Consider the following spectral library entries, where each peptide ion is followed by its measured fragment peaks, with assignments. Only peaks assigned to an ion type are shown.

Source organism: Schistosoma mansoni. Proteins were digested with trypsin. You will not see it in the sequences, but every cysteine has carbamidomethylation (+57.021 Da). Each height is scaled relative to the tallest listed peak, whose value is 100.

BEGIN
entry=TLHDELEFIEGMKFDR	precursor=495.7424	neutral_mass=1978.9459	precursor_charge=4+
175.119[43] y1,
187.144[10] a2,
197.128[3] b2-H2O,
215.139[10] b2,
233.165[49] internal FI-CO,
243.134[4] internal EL,
245.078[3] internal DE,
249.123[13] internal EF-CO,
251.149[6] internal LH,
253.092[23] internal HD,
260.141[2] internal MK,
261.160[10] internal FI,
277.118[12] internal EF,
290.145[6] y2,
334.187[3] b3-H2O,
352.197[10] b3,
364.124[5] internal HDE-H2O,
366.177[4] internal LHD,
382.134[11] internal HDE,
437.214[31] y3,
442.212[3] y14++++,
449.214[4] b4-H2O,
467.225[17] b4,
565.308[30] y4,
568.272[9] a5,
578.256[8] b5-H2O,
596.268[57] b5,
691.341[4] b6-H2O,
696.343[5] y5,
709.350[15] b6,
753.371[95] y6,
838.390[9] b7,
864.405[5] y7-H2O,
882.413[100] y7,
995.494[8] y8
END
Probability correct: 0.99

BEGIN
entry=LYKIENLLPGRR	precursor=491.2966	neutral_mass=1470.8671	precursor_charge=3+
102.055[7] immonium E,
112.087[5] immonium R-NH3,
136.076[100] immonium Y,
158.092[3] y1-NH3,
175.119[45] y1,
200.140[3] internal NL-CO,
215.140[3] internal IE-CO,
228.135[3] internal NL,
243.135[3] internal IE,
244.094[3] internal EN,
249.160[35] a2,
277.156[2] b2,
292.166[9] internal YK,
357.176[12] internal IEN,
467.285[3] y4-H2O,
468.270[20] y4-NH3,
485.295[48] y4,
518.334[3] b4,
598.371[13] y5,
694.442[3] y6-NH3,
744.387[2] b6-NH3,
761.426[3] b6,
808.483[4] y7-NH3,
825.507[3] y7,
937.520[7] y8-NH3,
954.544[3] y8,
1067.635[14] y9
END
Probability correct: 0.99